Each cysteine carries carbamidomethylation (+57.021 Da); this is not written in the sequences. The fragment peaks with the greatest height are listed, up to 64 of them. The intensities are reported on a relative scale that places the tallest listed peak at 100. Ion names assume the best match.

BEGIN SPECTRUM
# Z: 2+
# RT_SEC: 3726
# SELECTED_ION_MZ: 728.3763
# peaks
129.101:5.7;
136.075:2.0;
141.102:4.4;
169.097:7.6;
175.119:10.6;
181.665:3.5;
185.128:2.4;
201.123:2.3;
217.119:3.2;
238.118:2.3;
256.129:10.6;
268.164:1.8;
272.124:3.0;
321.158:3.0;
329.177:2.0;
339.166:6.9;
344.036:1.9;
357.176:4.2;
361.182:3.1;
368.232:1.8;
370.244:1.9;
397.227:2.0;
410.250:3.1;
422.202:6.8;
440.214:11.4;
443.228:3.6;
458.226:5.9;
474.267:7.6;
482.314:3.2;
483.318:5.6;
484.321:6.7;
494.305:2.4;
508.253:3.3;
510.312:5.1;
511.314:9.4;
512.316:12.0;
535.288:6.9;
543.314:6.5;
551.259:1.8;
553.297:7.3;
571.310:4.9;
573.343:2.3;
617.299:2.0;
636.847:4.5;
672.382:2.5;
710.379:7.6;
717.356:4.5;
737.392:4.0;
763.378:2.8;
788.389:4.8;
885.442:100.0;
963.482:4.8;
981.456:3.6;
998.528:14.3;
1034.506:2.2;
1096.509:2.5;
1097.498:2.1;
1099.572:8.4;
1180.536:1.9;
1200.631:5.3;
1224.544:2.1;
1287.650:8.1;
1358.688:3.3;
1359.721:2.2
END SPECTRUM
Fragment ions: 175.119 -> y1; 361.182 -> y3; 474.267 -> y4; 717.356 -> y7; 788.389 -> y8; 885.442 -> y9; 443.228 -> y9^2; 998.528 -> y10; 1099.572 -> y11; 1200.631 -> y12; 1287.650 -> y13; 1358.688 -> y14; 169.097 -> b2; 256.129 -> b3; 357.176 -> b4; 458.226 -> b5; 571.310 -> b6; 238.118 -> b3-H2O; 339.166 -> b4-H2O; 440.214 -> b5-H2O; 553.297 -> b6-H2O; 141.102 -> a2; 543.314 -> a6; 185.128 -> int(LA)
Sequences that fit:
- PASTTLPAGADLADR (confidence 99%)
Molecular formula: C61H102N18O23
Calculated mass: 1454.7365 Da
Precursor error: +1.0 ppm
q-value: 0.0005
Species: Mycobacterium tuberculosis
Residues whose order the peaks leave open: G9-D11, A13-D14

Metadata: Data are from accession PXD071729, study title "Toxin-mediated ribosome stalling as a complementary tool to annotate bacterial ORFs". Organism: Mycobacterium tuberculosis H37Rv. The digest was prepared with trypsin. MS/MS acquired on Orbitrap Eclipse.